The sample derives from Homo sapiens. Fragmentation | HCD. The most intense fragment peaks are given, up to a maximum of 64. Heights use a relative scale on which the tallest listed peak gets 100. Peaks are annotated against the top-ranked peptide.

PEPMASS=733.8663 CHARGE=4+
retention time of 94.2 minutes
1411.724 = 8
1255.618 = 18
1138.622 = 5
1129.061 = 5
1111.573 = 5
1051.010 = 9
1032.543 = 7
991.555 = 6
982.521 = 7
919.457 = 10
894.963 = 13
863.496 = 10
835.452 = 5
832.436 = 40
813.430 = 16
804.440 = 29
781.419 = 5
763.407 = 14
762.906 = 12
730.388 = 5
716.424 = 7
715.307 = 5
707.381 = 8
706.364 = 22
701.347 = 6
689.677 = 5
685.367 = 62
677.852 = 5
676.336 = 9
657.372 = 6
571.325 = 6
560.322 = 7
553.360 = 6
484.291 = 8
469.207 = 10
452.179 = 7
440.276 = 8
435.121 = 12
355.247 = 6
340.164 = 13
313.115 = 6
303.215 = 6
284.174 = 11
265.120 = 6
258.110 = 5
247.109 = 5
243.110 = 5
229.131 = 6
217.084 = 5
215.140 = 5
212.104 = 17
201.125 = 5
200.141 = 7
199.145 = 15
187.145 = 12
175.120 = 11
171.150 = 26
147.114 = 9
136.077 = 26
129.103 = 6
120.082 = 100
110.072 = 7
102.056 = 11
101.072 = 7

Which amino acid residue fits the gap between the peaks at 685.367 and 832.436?
Peak-to-peak difference 147.069; matches phenylalanine (F), residue mass 147.068.

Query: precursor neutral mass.
2931.436 Da, obtained as 4 × (m/z − 1.00728).

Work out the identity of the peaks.
101.072: Q immonium | 102.056: E immonium | 110.072: H immonium | 120.082: F immonium | 129.103: y1-H2O | 136.077: Y immonium | 147.114: y1 | 171.150: internal-VV-CO | 187.145: internal-TL-CO | 199.145: internal-VV | 212.104: internal-PN | 215.140: internal-TL | 217.084: internal-ES | 243.110: internal-NQ | 247.109: internal-YT-H2O | 258.110: internal-QE | 265.120: internal-YT | 284.174: y2 | 340.164: internal-PNQ | 355.247: b3 | 469.207: internal-PNQE | 484.291: b4 | 560.322: y4 | 571.325: b5 | 657.372: a6 | 676.336: y11-NH3++ | 685.367: b6 | 804.440: a7 | 832.436: b7 | 835.452: y6 | 982.521: y7 | 1051.010: y17++ | 1111.573: y8 | 1255.618: y10

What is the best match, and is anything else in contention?
* RVVESNFPNQEYTLGSEFQFYLHK - 99%

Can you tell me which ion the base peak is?
The peak at m/z 120.082 is F immonium: the immonium ion of phenylalanine.

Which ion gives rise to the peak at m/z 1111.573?
The peak at m/z 1111.573 is the ion y8, which here means the last 8 residues (EFQFYLHK), charge 1+.